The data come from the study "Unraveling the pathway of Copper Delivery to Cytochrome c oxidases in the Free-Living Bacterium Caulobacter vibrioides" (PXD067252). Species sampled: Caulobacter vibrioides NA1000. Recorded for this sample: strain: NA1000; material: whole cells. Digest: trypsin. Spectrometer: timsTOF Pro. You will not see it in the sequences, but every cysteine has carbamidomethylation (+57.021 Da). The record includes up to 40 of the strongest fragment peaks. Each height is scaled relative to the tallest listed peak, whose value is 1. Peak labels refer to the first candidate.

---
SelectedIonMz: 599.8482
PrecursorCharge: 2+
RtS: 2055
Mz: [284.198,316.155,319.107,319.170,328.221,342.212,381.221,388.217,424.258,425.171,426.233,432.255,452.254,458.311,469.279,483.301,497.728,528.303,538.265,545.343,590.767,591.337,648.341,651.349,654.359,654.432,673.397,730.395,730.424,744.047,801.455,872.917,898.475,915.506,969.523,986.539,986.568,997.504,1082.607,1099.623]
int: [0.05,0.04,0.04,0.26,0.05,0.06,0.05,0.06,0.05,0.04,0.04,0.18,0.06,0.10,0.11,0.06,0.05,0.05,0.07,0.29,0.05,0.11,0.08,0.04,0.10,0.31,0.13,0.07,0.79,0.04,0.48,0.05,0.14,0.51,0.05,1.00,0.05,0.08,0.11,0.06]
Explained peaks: 284.198 (b3), 319.170 (y3), 432.255 (y4), 452.254 (b5-NH3), 469.279 (b5), 545.343 (y5), 591.337 (precursor-NH3²⁺), 654.359 (b7), 673.397 (y6), 730.424 (y7), 801.455 (y8), 898.475 (y9-NH3), 915.506 (y9), 969.523 (y10-NH3), 986.539 (y10), 1082.607 (y11-NH3), 1099.623 (y11)
Putative peptide: VLANAGQLLSGR
Est. probability: 0.99
Could also be: nothing close
Modifications: none
Molecular formula: C51H91N17O16
Theoretical neutral mass: 1197.6830 Da
Explained intensity: 74%
Bond coverage: 9 of 11
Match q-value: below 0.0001
Residues whose order the peaks leave open: S10-R12